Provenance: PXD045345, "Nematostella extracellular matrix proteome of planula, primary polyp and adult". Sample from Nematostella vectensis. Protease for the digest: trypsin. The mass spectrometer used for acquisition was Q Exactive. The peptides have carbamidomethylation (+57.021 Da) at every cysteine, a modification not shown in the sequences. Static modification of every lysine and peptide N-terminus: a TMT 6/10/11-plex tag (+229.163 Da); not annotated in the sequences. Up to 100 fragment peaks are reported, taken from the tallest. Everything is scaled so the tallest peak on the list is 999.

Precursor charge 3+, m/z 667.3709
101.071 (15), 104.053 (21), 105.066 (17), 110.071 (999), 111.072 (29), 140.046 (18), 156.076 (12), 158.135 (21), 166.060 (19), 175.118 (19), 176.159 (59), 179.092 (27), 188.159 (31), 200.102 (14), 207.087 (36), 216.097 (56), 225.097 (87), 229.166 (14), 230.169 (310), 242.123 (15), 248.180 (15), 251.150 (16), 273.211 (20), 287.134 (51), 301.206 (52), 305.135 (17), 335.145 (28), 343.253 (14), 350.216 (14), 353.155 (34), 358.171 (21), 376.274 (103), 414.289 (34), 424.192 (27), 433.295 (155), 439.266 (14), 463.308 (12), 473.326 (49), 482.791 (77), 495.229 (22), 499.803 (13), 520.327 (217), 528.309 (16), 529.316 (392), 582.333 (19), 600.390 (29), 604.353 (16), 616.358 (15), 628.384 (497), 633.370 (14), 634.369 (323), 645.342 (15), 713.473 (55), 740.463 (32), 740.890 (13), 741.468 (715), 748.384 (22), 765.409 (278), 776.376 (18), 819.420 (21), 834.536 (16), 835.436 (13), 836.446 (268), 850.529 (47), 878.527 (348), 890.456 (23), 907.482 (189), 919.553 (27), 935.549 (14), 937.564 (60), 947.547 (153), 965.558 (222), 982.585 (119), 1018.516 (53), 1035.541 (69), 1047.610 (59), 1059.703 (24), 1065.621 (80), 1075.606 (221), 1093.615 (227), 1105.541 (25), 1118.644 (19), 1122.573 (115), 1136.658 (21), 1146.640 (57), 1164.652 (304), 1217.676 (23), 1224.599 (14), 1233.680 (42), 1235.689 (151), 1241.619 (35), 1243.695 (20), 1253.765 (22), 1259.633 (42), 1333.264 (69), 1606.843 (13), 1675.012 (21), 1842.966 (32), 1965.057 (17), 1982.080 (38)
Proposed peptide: AIDVIHSQAAMNSGK
Chance of being right: 99%
Other possibilities: none
Modifications: only the fixed ones
Calculated monoisotopic mass: 1999.0926 Da
Intensity explained: 86%
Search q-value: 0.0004
Fragment annotation: 101.07 immonium Q, 104.05 immonium M, 110.07 immonium H, 200.10 QA internal, 207.09 HS-H2O internal, 216.10 SQ internal, 225.10 HS internal, 230.17 tag ion, 251.15 IH internal, 273.21 a1+, 287.13 SQA internal, 301.21 b1+, 335.15 HSQ-H2O internal, 350.22 VIH internal, 353.16 HSQ internal, 358.17 SQAA internal, 376.27 y1+, 414.29 b2+, 424.19 HSQA internal, 433.30 y2+, 520.33 y3+, 529.32 b3+, 600.39 a4+, 616.36 y4-H2O+, 628.38 b4+, 634.37 y4+, 713.47 a5+, 740.89 b12++, 741.47 b5+, 748.38 y5-NH3+, 765.41 y5+, 819.42 y6-NH3+, 836.45 y6+, 850.53 a6+, 878.53 b6+, 890.46 y7-NH3+, 907.48 y7+, 937.56 a7+, 947.55 b7-H2O+, 965.56 b7+, 1018.52 y8-NH3+, 1035.54 y8+, 1065.62 a8+, 1075.61 b8-H2O+, 1093.62 b8+, 1105.54 y9-NH3+, 1122.57 y9+, 1136.66 a9+, 1146.64 b9-H2O+, 1164.65 b9+, 1217.68 b10-H2O+, 1235.69 b10+, 1241.62 y10-H2O+, 1259.63 y10+